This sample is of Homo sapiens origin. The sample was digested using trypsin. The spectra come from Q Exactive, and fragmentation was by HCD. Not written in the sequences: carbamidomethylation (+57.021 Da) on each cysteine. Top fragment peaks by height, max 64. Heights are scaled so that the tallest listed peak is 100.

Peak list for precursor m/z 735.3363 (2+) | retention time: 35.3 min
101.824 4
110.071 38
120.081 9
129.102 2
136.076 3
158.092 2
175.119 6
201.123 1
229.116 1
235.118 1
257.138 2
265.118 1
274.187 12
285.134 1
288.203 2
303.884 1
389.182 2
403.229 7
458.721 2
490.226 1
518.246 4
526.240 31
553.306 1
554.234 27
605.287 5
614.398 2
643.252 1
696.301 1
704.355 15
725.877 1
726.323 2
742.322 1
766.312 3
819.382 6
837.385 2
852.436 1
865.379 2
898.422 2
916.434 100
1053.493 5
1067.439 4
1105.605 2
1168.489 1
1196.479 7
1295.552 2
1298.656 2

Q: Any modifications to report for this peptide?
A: Yes, specifically cyclisation to pyroglutamate on the N-terminus.

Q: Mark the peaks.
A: y(1) at 175.119, y(2) at 274.187, y(3) at 403.229, y(5) at 605.287, y(6) at 704.355, y(7) at 819.382, y(8) at 916.434, y(8)++ at 458.721, y(9) at 1053.493, b(5) at 554.234, b(7) at 766.312, b(8) at 865.379, b(10) at 1067.439, b(11) at 1196.479, b(12) at 1295.552, y(1)-NH3 at 158.092, y(8)-H2O at 898.422, y(9)-H2O++ at 518.246, a(5) at 526.240, a(8) at 837.385, a(11) at 1168.489, p-H2O++ at 726.323, internal EV-CO at 201.123, internal EV at 229.116, internal HP at 235.118, internal FH-CO at 257.138, internal FH at 285.134, internal PDVSDE at 643.252, imm. H at 110.071, imm. F at 120.081

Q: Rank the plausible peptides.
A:
  [Gln->pyro-Glu]-QASFHPDVSDEVR | firm

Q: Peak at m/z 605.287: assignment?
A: The ion y(5) accounts for m/z 605.287: the last 5 residues (SDEVR), charge 1+.

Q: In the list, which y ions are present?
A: y1, y2, y3, y5, y6, y7, y8 and y9.